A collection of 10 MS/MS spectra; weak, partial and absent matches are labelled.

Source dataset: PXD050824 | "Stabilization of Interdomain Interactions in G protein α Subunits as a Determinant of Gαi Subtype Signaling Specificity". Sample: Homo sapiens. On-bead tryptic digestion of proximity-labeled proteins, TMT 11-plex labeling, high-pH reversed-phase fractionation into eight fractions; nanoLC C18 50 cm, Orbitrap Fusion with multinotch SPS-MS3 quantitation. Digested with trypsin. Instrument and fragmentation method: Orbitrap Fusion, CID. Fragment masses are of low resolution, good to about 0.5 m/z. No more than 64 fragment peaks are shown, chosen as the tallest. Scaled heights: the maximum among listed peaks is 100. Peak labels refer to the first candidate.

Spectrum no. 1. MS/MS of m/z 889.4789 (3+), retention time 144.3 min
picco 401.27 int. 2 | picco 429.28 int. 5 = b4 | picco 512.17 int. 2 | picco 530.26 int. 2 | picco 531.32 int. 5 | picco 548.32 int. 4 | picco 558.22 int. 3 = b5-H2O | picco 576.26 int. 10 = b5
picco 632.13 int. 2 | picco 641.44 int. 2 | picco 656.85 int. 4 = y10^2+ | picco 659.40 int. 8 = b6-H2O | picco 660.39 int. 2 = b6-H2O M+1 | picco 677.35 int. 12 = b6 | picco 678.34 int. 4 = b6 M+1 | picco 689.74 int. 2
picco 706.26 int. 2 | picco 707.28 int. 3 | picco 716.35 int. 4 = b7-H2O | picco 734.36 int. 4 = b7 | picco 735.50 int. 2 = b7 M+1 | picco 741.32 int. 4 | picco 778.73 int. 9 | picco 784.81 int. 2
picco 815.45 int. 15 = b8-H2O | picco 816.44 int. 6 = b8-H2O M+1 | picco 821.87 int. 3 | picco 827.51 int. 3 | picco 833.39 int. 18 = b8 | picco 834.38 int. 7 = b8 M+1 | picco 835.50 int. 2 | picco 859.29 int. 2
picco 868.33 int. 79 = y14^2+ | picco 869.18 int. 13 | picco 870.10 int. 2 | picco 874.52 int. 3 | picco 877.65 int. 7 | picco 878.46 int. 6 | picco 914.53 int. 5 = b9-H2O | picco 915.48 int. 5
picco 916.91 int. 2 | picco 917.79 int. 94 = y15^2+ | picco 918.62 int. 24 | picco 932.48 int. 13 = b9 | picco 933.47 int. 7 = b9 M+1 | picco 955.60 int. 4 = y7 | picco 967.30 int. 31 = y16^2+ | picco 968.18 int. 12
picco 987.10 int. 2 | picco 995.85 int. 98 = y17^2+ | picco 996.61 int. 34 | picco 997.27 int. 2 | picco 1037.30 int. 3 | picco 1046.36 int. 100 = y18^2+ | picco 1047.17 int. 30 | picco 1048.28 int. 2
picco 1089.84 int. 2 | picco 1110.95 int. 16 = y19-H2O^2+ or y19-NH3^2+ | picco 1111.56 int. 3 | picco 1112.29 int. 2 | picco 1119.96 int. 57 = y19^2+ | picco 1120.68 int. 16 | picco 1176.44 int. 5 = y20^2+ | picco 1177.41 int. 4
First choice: GEELFTGVVPILVELDGDVNGHK[TMT6plex]
Certainty: very likely
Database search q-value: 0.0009 | From protein: Green fluorescent protein (GFP, P42212) | Residues: 4-26 | Species: Aequorea victoria | Order not fixed by the main ion series: G1-E3, P10-V13, E14-D16, G17-K23

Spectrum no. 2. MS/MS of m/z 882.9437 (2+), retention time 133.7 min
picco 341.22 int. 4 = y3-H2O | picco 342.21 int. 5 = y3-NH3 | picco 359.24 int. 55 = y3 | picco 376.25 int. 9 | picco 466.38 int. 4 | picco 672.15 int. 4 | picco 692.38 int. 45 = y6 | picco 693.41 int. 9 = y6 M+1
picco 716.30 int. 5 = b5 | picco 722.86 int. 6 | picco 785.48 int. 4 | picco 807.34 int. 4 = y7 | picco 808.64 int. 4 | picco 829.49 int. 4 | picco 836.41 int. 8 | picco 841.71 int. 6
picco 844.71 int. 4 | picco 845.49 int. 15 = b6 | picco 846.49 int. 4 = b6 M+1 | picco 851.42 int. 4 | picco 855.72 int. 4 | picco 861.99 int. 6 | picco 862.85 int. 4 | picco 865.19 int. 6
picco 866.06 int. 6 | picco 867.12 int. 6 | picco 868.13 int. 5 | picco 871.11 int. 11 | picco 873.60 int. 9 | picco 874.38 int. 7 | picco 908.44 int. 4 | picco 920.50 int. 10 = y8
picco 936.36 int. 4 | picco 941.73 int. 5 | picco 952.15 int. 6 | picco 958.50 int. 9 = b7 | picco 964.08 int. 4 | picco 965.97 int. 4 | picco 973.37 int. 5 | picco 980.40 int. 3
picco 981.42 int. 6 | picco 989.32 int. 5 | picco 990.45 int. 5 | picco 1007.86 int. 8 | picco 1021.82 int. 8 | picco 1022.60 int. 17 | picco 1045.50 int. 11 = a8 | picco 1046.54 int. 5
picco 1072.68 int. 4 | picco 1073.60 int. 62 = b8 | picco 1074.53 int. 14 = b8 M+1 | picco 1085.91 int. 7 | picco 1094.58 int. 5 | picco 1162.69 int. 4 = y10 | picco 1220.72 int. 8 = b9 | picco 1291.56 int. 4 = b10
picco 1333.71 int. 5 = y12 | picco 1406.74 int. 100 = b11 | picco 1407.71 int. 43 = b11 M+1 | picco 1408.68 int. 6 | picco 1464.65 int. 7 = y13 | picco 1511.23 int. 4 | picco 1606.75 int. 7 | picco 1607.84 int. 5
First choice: [TMT6plex]-AMGNLQ[Deamidated]IDFADPSR
Certainty: near certain
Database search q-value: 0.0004 | From protein: Guanine nucleotide-binding protein G(i) subunit alpha-2 (GNAI2, P04899) | Residues: 87-100 | Species: Homo sapiens | Order not fixed by the main ion series: G3-N4, P12-R14

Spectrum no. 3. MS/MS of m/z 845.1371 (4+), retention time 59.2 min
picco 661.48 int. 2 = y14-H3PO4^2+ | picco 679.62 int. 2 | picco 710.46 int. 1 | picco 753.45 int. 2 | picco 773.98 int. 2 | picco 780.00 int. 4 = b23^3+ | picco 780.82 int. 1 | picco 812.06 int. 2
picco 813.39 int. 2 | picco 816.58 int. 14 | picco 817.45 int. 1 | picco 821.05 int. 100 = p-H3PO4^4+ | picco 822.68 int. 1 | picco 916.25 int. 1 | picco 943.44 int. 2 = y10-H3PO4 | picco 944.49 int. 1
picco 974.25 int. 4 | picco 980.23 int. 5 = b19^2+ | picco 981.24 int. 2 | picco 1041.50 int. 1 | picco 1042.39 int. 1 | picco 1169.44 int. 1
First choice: [TMT6plex]-LVPRPGSGSSSGSSNSGSQPGSHPGSQS[Phospho]GSGER
Certainty: long shot
Other possibilities: [TMT6plex]-LVPRPGSGSSSGSSNSGSQPGSHPGSQSGS[Phospho]GER (long shot); [TMT6plex]-LVPRPGSGSSSGSSNSGSQPGSHPGS[Phospho]QSGSGER (long shot)
The doubt is over which residue is modified.

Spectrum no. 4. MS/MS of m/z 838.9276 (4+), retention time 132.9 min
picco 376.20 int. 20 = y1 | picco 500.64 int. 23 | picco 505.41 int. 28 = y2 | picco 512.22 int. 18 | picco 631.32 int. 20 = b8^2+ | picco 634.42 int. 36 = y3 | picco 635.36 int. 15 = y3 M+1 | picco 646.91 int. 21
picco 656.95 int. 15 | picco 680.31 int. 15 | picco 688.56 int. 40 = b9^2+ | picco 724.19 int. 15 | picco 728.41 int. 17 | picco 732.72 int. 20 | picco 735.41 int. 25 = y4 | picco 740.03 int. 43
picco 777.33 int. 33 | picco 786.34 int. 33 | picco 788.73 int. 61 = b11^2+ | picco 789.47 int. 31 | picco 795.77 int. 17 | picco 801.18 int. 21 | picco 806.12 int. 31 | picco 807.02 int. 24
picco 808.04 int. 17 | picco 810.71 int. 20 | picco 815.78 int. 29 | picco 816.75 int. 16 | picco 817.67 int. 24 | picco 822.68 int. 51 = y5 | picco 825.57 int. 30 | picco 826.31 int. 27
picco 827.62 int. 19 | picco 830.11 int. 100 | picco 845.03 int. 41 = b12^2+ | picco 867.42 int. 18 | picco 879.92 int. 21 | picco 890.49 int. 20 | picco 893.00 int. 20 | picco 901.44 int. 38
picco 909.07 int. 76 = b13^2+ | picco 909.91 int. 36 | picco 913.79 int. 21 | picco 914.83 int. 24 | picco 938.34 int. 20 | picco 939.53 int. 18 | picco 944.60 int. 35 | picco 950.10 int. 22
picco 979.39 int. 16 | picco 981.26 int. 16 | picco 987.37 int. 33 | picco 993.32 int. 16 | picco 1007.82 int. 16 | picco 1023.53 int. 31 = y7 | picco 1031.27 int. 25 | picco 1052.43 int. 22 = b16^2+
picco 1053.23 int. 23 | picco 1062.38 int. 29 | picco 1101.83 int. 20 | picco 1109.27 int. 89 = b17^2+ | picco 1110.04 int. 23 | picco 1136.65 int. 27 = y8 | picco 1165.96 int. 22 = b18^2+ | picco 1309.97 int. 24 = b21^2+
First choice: [TMT6plex]-IRQEDENFNSLLQN[Deamidated]GDILNSSTEEK[TMT6plex]
Certainty: likely
Other possibilities: [TMT6plex]-IRQEDENFN[Deamidated]SLLQNGDILNSSTEEK[TMT6plex] (long shot)
The doubt is over which residue is modified.
From protein: Erbin (ERBIN, Q96RT1) | Residues: 695-719 | Species: Homo sapiens

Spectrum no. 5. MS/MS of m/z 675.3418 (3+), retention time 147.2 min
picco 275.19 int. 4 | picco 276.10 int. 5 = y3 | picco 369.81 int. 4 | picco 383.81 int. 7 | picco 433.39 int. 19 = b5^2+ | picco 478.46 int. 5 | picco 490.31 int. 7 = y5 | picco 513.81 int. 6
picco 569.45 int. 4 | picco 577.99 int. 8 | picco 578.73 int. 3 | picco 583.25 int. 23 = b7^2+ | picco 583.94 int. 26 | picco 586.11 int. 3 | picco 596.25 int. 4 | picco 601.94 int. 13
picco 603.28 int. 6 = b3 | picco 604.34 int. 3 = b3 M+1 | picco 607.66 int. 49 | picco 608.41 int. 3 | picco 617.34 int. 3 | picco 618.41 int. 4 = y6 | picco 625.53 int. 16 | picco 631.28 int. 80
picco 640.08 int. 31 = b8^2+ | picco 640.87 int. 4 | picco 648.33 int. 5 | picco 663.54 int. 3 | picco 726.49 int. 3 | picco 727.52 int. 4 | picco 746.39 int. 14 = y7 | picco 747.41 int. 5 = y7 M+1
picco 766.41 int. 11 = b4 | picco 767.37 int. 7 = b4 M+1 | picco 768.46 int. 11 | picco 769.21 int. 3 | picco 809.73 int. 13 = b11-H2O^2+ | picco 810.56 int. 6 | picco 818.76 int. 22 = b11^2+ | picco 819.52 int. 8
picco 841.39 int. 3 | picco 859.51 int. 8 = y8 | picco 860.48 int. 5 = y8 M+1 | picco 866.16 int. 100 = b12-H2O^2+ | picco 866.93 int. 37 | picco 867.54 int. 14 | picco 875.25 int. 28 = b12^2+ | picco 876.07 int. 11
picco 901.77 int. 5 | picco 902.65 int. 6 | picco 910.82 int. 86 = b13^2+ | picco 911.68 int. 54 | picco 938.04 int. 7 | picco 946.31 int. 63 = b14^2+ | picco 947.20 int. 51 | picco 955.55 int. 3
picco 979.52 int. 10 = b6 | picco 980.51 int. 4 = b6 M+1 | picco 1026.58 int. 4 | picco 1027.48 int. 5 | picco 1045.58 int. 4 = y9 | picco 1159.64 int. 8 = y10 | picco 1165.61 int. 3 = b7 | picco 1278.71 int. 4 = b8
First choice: [TMT6plex]-VC[Carbamidomethyl]NYVNWIQQTIAAN[Deamidated]
Certainty: long shot
Other possibilities: [TMT6plex]-VC[Carbamidomethyl]NYVNWIQ[Deamidated]QTIAAN (long shot); [TMT6plex]-VC[Carbamidomethyl]NYVNWIQQ[Deamidated]TIAAN (long shot)
The doubt is over which residue is modified.
From protein: Trypsin (P00761) | Residues: 217-231 | Species: Sus scrofa

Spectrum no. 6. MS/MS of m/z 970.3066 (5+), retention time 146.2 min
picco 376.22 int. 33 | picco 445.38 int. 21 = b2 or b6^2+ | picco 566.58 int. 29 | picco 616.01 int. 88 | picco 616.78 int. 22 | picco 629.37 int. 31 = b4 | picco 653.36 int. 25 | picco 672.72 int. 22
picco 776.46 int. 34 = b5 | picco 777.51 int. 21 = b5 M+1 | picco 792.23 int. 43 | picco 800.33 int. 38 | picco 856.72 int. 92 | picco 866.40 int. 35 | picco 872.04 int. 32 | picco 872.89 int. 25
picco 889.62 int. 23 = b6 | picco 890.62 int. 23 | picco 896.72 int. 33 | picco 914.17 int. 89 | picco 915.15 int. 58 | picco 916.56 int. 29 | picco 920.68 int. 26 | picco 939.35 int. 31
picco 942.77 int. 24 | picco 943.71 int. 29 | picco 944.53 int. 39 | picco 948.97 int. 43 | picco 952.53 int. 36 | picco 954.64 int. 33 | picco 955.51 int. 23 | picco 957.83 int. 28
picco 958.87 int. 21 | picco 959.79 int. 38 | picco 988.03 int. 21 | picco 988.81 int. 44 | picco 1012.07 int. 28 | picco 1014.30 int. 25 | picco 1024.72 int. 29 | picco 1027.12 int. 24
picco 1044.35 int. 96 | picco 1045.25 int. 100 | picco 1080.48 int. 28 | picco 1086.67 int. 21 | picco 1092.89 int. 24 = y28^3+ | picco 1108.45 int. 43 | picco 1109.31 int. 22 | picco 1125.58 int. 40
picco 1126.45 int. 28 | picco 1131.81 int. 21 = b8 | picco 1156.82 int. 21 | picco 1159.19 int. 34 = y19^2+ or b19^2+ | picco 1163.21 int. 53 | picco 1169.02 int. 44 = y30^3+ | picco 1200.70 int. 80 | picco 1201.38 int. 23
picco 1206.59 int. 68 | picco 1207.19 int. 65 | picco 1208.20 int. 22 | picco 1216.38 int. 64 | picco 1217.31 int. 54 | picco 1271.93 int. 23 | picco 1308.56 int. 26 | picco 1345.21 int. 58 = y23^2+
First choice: [TMT6plex]-TNIAFLQNVLNNQQFLAGTVDTQFIDENPELFQLRPAQN[Deamidated]R
Certainty: long shot
Other possibilities: [TMT6plex]-TNIAFLQNVLNNQQFLAGTVDTQFIDEN[Deamidated]PELFQLRPAQNR (long shot); [TMT6plex]-TNIAFLQNVLNNQQFLAGTVDTQFIDENPELFQ[Deamidated]LRPAQNR (long shot); [TMT6plex]-TNIAFLQNVLNNQQFLAGTVDTQFIDENPELFQLRPAQ[Deamidated]NR (long shot)
The doubt is over which residue is modified.

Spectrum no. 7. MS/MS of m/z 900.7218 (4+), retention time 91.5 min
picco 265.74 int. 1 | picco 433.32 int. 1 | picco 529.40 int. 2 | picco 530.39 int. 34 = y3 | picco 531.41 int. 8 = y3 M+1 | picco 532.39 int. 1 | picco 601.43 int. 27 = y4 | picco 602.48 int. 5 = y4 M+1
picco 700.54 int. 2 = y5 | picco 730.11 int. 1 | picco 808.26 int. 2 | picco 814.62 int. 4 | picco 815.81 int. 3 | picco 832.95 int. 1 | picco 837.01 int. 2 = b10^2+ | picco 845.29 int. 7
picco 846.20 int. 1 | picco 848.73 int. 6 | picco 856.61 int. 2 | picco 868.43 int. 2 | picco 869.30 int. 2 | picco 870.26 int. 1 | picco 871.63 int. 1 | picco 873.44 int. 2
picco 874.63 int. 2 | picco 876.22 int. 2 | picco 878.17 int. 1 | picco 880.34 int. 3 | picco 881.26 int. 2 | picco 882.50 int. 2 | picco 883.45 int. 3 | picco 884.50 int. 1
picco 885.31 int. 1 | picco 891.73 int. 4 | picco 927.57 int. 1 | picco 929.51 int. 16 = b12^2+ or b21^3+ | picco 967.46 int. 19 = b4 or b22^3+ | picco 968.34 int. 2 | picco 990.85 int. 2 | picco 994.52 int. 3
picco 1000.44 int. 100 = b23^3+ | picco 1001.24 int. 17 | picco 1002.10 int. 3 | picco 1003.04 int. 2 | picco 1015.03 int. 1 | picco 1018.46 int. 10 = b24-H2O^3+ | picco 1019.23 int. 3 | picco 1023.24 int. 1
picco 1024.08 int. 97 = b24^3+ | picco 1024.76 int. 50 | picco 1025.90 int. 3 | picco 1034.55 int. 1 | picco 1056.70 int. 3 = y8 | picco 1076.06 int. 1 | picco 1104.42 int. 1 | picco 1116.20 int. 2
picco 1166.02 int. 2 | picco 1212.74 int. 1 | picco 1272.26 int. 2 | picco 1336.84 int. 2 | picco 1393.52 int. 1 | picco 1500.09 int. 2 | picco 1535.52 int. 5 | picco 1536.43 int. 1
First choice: [TMT6plex]-NHK[TMT6plex]EEM[Oxidation]SQLTGQN[Deamidated]SGDVNVEINVAPGK[TMT6plex]
Certainty: toss-up
Other possibilities: [TMT6plex]-NHK[TMT6plex]EEM[Oxidation]SQLTGQNSGDVN[Deamidated]VEINVAPGK[TMT6plex] (long shot); [TMT6plex]-NHK[TMT6plex]EEM[Oxidation]SQLTGQNSGDVNVEINVAPGK[TMT6plex] isolated at M+1 (long shot); [TMT6plex]-NHK[TMT6plex]EEM[Oxidation]SQLTGQ[Deamidated]NSGDVNVEINVAPGK[TMT6plex] (long shot)
From protein: Keratin, type I cytoskeletal 9 (KRT9, P35527) | Residues: 291-317 | Species: Homo sapiens

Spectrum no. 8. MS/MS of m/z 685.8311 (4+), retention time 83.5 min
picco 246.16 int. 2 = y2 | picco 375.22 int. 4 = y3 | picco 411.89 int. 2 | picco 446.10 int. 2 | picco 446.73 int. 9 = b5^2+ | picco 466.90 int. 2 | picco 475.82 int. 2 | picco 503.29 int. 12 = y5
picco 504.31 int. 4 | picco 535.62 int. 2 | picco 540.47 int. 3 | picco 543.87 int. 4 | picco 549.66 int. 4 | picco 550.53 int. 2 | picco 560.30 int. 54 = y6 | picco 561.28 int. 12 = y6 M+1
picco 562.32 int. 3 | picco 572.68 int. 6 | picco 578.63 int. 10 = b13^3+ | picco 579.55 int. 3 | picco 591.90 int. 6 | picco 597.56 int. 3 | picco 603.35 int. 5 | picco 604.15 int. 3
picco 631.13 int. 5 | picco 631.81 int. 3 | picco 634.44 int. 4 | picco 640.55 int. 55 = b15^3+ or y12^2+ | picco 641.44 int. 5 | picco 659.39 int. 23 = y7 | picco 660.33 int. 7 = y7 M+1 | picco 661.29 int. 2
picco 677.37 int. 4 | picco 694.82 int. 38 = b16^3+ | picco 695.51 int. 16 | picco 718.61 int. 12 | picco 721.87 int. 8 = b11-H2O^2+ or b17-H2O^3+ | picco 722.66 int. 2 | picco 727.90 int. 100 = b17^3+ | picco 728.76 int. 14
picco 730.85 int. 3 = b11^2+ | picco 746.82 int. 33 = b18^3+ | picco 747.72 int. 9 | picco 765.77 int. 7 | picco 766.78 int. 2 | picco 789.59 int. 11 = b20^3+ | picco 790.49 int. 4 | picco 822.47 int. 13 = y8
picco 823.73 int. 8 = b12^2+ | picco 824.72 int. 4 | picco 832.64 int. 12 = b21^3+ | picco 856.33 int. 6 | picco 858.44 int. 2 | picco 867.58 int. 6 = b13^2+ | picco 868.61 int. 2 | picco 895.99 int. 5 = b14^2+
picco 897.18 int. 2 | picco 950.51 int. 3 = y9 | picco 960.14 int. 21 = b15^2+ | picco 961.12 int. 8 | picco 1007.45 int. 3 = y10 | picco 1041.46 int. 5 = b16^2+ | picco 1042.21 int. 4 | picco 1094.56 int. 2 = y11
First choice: [TMT6plex]-N[Deamidated]NYRNAHSATTWSGQYVGGAEAR
Certainty: toss-up
Other possibilities: [TMT6plex]-NNYRN[Deamidated]AHSATTWSGQYVGGAEAR (long shot); [TMT6plex]-NN[Deamidated]YRNAHSATTWSGQYVGGAEAR (long shot)
The doubt is over which residue is modified.
From protein: Streptavidin (P22629) | Residues: 105-127 | Species: Streptomyces avidinii

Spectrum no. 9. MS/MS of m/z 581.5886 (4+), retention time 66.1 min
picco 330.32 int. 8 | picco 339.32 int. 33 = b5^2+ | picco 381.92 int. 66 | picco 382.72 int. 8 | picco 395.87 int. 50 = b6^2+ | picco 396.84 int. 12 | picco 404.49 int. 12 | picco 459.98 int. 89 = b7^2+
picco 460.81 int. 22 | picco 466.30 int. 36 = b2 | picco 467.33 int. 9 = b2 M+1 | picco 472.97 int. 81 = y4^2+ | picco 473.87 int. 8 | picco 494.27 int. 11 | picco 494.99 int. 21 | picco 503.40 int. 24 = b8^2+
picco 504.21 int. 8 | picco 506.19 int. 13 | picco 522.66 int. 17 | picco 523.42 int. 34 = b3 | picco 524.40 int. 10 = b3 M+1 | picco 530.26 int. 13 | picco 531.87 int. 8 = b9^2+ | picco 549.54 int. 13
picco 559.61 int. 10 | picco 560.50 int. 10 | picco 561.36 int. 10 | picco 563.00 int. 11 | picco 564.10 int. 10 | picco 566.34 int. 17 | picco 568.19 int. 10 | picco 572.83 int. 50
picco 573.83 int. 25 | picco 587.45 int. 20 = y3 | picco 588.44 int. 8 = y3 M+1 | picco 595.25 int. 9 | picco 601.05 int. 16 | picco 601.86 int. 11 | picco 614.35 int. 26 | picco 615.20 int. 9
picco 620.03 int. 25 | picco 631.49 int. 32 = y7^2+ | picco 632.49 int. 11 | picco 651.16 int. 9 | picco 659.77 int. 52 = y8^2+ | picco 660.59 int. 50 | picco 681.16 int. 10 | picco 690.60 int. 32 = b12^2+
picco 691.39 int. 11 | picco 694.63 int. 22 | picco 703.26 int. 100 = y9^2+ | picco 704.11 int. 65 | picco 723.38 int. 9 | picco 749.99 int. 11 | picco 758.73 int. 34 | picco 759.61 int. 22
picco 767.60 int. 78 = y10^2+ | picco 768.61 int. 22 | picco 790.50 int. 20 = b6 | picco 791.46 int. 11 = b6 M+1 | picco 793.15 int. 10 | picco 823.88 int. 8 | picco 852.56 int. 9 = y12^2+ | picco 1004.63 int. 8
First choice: [TMT6plex]-VHGPGIQSGTTN[Deamidated]K[TMT6plex]PNK[TMT6plex]
Certainty: near certain
From protein: Filamin-A (FLNA, P21333) | Residues: 1360-1375 | Species: Homo sapiens | Order not fixed by the main ion series: V1-H2, T10-N12, P14-K16

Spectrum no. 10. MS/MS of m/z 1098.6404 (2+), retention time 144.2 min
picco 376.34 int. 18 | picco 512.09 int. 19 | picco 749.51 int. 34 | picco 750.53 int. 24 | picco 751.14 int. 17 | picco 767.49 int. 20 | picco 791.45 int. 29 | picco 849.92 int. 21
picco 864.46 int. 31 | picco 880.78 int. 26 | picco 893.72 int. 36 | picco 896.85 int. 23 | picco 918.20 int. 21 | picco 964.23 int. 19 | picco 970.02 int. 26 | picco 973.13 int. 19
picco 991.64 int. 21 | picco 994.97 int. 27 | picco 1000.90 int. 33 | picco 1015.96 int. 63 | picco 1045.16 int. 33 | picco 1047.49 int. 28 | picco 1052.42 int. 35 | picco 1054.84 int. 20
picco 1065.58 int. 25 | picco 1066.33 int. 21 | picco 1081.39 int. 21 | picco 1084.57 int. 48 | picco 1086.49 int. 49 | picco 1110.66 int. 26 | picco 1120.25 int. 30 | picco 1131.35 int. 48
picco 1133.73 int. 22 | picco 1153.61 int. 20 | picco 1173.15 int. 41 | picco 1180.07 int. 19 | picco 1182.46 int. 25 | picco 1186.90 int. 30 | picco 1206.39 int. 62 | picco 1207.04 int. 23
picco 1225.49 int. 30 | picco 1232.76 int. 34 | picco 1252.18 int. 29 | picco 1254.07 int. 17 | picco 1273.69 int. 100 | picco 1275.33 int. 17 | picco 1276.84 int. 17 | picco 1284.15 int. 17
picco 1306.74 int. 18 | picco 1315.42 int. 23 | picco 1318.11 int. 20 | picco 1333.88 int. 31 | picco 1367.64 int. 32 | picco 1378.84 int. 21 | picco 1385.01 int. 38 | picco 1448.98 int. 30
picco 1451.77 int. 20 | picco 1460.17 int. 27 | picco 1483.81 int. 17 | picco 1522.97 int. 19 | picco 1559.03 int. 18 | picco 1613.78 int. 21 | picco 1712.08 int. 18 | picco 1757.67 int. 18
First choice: unidentified